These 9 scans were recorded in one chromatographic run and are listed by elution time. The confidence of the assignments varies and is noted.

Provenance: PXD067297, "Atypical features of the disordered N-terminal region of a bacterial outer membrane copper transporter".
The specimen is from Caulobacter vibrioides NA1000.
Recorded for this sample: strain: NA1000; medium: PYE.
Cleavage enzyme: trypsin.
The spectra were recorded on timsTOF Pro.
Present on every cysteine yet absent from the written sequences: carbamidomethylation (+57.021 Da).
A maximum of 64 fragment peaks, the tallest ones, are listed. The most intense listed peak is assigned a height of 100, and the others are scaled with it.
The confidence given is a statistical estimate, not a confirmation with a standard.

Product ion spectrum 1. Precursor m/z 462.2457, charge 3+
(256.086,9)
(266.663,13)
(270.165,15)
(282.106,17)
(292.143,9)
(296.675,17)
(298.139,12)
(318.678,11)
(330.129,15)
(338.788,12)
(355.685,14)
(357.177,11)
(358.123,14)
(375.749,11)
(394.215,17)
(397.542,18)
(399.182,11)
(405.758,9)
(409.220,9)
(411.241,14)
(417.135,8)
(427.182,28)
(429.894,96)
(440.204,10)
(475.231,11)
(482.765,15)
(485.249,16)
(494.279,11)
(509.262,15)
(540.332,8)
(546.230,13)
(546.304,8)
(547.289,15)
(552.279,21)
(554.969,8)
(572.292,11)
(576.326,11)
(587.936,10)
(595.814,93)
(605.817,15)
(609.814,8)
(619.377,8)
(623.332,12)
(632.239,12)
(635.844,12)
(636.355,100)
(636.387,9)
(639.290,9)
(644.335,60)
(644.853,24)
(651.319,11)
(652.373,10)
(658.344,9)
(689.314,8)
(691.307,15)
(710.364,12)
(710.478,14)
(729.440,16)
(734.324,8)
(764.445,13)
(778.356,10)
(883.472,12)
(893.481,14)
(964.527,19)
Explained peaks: 411.24: y3 +HVR | 636.36: y5 +PQ | 318.68: y5(2+) | 764.45: y6 +K | 893.48: y7 +E | 964.53: y8 +A | 482.77: y8(2+) | 547.29: y9(2+) +E | 595.81: y10(2+) +P | 397.54: y10(3+) | 644.34: y11(2+) +P | 429.89: y11(3+) | 605.82: b11(2+) | 394.22: y3-17 | 298.14: internal PEA | 330.13: internal EAE
First choice: PPPEAEKPQHVR [0.99]
Mods: none
Error: -7.7 ppm
Organism: Caulobacter vibrioides
Order not shown by the fragments: P8-Q9, H10-V11

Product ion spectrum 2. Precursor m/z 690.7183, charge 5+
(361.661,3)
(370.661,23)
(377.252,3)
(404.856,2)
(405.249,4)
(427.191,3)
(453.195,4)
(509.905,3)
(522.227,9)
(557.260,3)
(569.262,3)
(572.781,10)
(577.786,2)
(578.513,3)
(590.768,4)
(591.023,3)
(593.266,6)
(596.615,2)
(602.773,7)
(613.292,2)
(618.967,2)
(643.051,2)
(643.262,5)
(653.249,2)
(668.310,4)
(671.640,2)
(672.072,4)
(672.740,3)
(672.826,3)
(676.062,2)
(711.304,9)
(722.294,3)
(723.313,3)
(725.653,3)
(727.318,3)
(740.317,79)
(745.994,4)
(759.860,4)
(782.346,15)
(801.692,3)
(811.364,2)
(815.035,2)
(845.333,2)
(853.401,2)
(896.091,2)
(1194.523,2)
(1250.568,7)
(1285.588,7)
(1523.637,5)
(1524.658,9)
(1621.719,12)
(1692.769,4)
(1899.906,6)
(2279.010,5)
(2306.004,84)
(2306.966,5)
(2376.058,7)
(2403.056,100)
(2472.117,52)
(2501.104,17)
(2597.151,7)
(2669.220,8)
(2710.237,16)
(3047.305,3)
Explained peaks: 427.19: y4 | 643.26: y6 +TD | 740.32: y7 +P | 370.66: y7(2+) | 853.40: y8 +I | 572.78: y11(2+) +PPP | 815.04: y23(3+) | 711.30: b7 | 782.35: b8 +A | 1692.77: b17 | 2306.00: b22 | 2403.06: b23 +P | 801.69: b23(3+) | 1250.57: b24(2+) +P | 2597.15: b25 +P | 2710.24: b26 +I | 722.29: y7-18 | 361.66: y7-18(2+) | 405.25: internal PPPI | 522.23: internal PTDHA | 593.27: internal PTDHAA
First choice: MPGPEQAAPQADPHAGHHMHHAPPPIPTDHAAE [0.90]
Mods: none
Error: -0.8 ppm
Organism: Caulobacter vibrioides
Order not shown by the fragments: M1-A7, P9-Q10, A11-H17, H18-A22, T28-D29, H30-E33

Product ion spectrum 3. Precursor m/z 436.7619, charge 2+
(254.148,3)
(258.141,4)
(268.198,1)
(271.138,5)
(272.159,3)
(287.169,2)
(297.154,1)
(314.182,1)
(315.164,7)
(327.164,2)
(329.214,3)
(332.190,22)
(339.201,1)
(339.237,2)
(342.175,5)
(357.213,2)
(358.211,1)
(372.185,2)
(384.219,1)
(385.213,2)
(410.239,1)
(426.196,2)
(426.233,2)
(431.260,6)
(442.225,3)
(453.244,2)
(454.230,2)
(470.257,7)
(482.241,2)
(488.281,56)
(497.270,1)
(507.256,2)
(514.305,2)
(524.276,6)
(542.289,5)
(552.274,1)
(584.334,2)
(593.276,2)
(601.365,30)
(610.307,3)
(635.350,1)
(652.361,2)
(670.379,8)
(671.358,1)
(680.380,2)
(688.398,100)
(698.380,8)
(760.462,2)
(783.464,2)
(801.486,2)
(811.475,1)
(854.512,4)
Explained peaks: 332.19: y3 +NAK | 431.26: y4 +V | 488.28: y5 +G | 601.37: y6 +L | 688.40: y7 +S | 801.49: y8 +L | 272.16: b3 +ALS | 314.18: y3-18 | 315.16: y3-17 | 584.33: y6-17 | 670.38: y7-18 | 783.46: y8-18 | 254.15: b3-18 | 258.14: internal SLG | 271.14: internal GVN | 342.18: internal GVNA | 357.21: internal SLGV
First choice: ALSLGVNAK [0.99]
Mods: none
Error: -4.0 ppm
Organism: Caulobacter vibrioides
Order not shown by the fragments: N7-K9

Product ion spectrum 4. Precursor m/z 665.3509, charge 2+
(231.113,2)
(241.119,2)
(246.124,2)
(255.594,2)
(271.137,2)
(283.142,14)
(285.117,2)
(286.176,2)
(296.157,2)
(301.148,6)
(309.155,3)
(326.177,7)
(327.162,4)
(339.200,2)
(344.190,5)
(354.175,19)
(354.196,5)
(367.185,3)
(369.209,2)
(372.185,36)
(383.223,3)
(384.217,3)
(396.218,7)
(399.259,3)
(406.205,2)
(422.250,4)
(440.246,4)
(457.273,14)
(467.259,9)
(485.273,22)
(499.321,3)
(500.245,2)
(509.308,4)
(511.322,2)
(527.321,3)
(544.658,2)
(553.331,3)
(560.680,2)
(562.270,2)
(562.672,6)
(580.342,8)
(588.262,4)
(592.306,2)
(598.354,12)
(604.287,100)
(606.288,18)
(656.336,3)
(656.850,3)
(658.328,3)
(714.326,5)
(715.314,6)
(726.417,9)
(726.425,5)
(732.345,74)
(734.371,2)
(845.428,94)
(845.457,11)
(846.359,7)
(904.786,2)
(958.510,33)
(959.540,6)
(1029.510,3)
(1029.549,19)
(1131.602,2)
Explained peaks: 604.29: y6 | 732.35: y7 +Q | 845.43: y8 +I | 958.51: y9 +I | 1029.55: y10 +A | 301.15: b4 | 372.19: b5 +A | 485.27: b6 +I | 598.35: b7 +I | 726.42: b8 +Q | 714.33: y7-18 | 715.31: y7-17 | 283.14: b4-18 | 354.18: b5-18 | 467.26: b6-18 | 580.34: b7-18 | 344.19: a5 | 457.27: a6 | 656.34: precursor-18(2+) | 286.18: internal TAI | 339.20: internal IQP | 399.26: internal TAII
First choice: AGATAIIQPGGSMR [0.90]
Mods: none
Error: +0.1 ppm
Organism: Caulobacter vibrioides
Order not shown by the fragments: A1-T4, P9-R14

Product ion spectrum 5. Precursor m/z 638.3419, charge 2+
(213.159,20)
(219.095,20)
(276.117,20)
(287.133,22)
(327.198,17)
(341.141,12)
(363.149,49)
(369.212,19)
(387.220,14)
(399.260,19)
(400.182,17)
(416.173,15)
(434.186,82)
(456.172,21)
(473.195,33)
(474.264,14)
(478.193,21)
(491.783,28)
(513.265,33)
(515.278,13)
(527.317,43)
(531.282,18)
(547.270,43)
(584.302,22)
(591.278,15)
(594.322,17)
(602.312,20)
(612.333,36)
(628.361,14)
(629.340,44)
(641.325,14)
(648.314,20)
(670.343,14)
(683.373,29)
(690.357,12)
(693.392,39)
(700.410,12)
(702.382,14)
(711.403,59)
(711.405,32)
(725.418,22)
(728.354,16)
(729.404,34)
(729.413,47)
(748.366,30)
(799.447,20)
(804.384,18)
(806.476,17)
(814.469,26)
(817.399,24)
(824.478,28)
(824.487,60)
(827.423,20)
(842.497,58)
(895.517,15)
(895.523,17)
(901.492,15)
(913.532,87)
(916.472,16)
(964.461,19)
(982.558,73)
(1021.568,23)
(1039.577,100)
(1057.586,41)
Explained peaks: 219.10: y2 +AE | 276.12: y3 +G | 363.15: y4 +S | 434.19: y5 +A | 547.27: y6 +I | 648.31: y7 +T | 964.46: y11 | 213.16: b2 +LV | 399.26: b4 +VS | 527.32: b6 +GA | 628.36: b7 +T | 729.41: b8 +T | 842.50: b9 +I | 913.53: b10 +A | 1057.59: b12 +SG | 416.17: y5-18 | 711.40: b8-18 | 824.49: b9-18 | 895.52: b10-18 | 982.56: b11-18 | 1039.58: b12-18 | 629.34: precursor-18(2+) | 287.13: internal ASGA | 387.22: internal ATTI
First choice: LVVSGATTIASGAE [0.99]
Mods: none
Error: -2.0 ppm
Organism: Caulobacter vibrioides
Order not shown by the fragments: L1-V2, G5-A6, A13-E14

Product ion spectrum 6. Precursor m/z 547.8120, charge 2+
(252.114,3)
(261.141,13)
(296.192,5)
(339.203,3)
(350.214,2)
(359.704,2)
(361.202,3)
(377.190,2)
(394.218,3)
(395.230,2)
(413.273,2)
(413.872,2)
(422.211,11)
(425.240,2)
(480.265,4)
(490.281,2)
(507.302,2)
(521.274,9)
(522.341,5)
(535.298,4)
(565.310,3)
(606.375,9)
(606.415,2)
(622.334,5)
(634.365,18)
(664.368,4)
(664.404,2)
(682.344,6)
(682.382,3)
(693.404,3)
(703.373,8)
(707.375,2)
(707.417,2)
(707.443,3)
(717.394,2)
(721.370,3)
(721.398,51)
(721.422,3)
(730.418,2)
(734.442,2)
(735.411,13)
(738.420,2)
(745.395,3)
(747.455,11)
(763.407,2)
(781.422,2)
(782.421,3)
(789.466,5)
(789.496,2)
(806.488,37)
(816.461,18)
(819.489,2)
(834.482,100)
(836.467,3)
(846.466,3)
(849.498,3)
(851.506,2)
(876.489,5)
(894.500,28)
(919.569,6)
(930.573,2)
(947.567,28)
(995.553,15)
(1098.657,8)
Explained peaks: 261.14: y2 +IE | 682.34: y6 | 781.42: y7 +V | 894.50: y8 +L | 995.55: y9 +T | 413.27: b4 | 664.37: b6 +HN | 721.40: b7 +G | 361.20: b7(2+) | 834.48: b8 +I | 947.57: b9 +I | 763.41: y7-18 | 876.49: y8-18 | 296.19: b3-18 | 816.46: b8-18 | 693.40: a7 | 806.49: a8 | 919.57: a9 | 350.21: internal LVH | 422.21: internal HNGI
First choice: VTLVHNGIIE [0.99]
Mods: none
Error: -3.4 ppm
Organism: Caulobacter vibrioides
Order not shown by the fragments: H5-N6

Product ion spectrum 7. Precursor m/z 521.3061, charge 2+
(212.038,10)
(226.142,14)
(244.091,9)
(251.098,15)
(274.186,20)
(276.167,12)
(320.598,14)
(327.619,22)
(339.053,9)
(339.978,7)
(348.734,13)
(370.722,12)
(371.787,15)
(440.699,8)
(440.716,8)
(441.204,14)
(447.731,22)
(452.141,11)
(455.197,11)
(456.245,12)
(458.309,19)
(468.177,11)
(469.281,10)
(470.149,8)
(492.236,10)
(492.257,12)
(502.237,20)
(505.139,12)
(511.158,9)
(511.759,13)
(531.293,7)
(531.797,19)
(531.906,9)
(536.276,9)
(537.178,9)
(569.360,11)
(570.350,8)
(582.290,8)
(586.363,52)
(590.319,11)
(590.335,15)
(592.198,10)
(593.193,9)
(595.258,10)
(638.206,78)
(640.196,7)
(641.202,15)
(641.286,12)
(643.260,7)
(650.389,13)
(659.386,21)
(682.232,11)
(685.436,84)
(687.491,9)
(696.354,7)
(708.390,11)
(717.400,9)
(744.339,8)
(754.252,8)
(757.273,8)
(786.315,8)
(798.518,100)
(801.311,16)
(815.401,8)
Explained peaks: 458.31: y4 | 586.36: y5 +Q | 685.44: y6 +V | 798.52: y7 +I | 244.09: b2 +DQ | 456.25: b4 +IV
First choice: DQIVQGLLR [0.95]
Mods: none
Error: -0.2 ppm
Organism: Caulobacter vibrioides
Order not shown by the fragments: D1-Q2, G6-R9

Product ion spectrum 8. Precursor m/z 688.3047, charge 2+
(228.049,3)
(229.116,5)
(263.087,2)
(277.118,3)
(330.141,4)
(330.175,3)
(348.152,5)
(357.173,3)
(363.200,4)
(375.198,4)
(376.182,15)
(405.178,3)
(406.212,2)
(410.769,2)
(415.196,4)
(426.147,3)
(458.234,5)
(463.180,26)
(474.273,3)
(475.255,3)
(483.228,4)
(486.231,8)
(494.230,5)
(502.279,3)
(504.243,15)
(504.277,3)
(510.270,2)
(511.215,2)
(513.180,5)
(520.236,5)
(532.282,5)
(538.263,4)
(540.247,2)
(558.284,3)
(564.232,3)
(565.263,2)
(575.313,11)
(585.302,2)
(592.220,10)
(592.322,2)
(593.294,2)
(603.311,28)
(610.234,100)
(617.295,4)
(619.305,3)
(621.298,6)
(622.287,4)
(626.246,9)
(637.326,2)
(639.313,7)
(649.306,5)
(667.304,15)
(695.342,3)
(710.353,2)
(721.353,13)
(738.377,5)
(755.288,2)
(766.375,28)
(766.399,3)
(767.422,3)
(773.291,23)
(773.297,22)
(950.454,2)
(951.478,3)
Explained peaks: 263.09: y2 +DE | 426.15: y3 +Y | 513.18: y4 +S | 610.23: y5 +P | 773.30: y6 +Y | 229.12: b2 +VE | 376.18: b3 +F | 475.26: b4 +V | 532.28: b5 +G | 603.31: b6 +A | 766.38: b7 +Y | 950.45: b9 +PS | 592.22: y5-18 | 755.29: y6-18 | 585.30: b6-18 | 504.28: a5 | 575.31: a6 | 738.38: a7 | 277.12: internal EF | 330.14: internal YPS-18 | 348.15: internal YPS | 463.18: internal PSYD | 511.22: internal YPSY
First choice: VEFVGAYPSYDE [0.99]
Mods: none
Error: -2.3 ppm
Organism: Caulobacter vibrioides
Order not shown by the fragments: V1-E2, D11-E12

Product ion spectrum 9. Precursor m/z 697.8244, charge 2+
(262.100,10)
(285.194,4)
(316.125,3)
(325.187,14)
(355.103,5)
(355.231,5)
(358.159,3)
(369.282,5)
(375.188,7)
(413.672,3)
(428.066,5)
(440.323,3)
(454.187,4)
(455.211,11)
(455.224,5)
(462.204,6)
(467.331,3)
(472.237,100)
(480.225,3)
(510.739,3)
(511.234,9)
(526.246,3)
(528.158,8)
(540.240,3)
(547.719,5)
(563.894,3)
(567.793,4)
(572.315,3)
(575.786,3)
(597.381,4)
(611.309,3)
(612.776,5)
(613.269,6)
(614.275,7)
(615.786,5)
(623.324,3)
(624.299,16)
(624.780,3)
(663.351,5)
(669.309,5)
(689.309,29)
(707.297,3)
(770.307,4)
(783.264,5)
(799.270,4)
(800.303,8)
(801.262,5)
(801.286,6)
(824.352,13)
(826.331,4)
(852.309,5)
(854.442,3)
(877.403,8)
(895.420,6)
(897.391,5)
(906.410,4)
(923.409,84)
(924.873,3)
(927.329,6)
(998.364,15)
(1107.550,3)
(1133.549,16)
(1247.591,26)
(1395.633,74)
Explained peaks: none made
First choice: unknown